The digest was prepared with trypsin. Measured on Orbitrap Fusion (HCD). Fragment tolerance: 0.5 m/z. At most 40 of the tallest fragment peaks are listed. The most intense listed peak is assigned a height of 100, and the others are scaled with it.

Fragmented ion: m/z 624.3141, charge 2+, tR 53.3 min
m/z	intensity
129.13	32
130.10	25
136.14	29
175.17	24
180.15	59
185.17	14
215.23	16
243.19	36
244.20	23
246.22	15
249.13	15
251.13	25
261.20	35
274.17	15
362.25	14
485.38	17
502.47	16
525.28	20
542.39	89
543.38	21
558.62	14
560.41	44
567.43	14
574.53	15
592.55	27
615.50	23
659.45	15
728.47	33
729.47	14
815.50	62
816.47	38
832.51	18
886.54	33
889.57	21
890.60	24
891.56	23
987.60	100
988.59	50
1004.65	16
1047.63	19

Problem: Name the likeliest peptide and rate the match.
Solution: LM[+15.9949]TASWPGNVR
Probability: 99%
Alternative assignments: none close

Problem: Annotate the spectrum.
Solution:
y1	175.17
y2	274.17
y5	542.39
y6	728.47
y7	815.50
y8	886.54
y9	987.60
b2	261.20
b3	362.25
y5-17	525.28
y9-18^2	485.38
b2-18	243.19
a8	832.51
precursor-18^2	615.50
y5+i	543.38
y6+i	729.47
y7+i	816.47
y9+i	988.59